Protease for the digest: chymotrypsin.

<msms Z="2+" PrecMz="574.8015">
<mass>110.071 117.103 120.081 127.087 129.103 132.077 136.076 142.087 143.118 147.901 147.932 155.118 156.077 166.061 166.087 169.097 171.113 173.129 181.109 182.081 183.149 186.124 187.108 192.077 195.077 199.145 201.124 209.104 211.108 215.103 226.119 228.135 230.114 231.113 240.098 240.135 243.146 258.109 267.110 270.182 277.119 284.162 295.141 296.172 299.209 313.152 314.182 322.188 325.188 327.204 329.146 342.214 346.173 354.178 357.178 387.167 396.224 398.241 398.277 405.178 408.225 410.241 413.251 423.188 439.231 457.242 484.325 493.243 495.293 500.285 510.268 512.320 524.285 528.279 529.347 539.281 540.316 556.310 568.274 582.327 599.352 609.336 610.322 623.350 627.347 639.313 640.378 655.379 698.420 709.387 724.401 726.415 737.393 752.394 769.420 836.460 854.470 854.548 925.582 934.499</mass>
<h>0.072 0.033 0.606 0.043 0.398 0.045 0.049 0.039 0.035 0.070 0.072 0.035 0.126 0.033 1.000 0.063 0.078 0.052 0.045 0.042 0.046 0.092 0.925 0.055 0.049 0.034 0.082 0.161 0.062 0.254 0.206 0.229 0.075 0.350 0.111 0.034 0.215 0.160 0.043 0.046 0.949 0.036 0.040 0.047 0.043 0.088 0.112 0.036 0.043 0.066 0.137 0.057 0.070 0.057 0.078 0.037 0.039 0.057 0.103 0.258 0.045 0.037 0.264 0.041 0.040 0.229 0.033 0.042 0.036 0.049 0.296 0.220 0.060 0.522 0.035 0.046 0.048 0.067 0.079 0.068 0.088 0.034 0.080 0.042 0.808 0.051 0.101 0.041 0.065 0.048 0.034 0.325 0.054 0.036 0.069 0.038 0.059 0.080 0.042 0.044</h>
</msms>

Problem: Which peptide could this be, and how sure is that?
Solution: DVNKAVVQEF (prob. 99%)

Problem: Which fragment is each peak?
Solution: y(1) 166.087 | y(3) 423.188 | y(8) 934.499 | b(2) 215.103 | b(3) 329.146 | b(4) 457.242 | b(5) 528.279 | b(6) 627.347 | b(7) 726.415 | b(8) 854.470 | y(2)-H2O 277.119 | y(3)-H2O 405.178 | b(4)-H2O 439.231 | b(5)-H2O 510.268 | b(6)-H2O 609.336 | b(6)-NH3 610.322 | b(7)-NH3 709.387 | b(8)-H2O 836.460 | a(2) 187.108 | a(5) 500.285 | a(6) 599.352 | a(7) 698.420 | int AV-CO 143.118 | int AV 171.113 | int VV 199.145 | int VQ 228.135 | int QE-CO 230.114 | int QE-H2O 240.098 | int NK 243.146 | int QE 258.109 | int AVV 270.182 | int KAV 299.209 | int NKA 314.182 | int VVQ 327.204 | int VNK 342.214 | int VQE 357.178 | int AVVQ 398.241 | int KAVV 398.277 | int VNKA 413.251 | Imm-F 120.081

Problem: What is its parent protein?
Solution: Probable 3-hydroxyisobutyrate dehydrogenase, mitochondrial (B0250.5, Q9XTI0), residues 31 to 40.

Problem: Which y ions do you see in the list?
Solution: y1, y3 and y8.